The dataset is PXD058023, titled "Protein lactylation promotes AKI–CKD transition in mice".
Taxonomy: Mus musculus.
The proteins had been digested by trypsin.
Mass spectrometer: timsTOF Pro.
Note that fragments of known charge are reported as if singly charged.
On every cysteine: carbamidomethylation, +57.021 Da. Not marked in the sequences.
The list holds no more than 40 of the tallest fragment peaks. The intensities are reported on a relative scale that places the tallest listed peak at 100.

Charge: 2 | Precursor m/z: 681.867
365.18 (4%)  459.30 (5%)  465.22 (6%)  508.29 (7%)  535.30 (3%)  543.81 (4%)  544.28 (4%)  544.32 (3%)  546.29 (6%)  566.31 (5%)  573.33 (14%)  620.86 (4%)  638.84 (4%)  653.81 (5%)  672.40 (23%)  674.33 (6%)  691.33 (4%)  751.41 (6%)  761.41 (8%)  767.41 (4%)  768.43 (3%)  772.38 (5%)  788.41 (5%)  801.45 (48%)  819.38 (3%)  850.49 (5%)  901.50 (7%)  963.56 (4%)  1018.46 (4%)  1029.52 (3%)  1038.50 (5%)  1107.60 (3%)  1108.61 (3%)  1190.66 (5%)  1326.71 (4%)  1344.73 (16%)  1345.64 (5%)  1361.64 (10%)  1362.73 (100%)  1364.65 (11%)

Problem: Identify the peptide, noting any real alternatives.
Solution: EFAK(+86.04)EVDGLLR [90%]

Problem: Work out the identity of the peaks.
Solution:
| m/z | ion |
|---|---|
| 508.29 | y8^2+ |
| 535.30 | y9-NH3^2+ |
| 543.81 | y9^2+ |
| 544.28 | b4-H2O |
| 573.33 | y5 |
| 672.40 | y6 |
| 691.33 | b5 |
| 772.38 | b6-H2O |
| 801.45 | y7 |
| 1362.73 | parent |

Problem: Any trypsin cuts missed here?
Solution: No missed sites.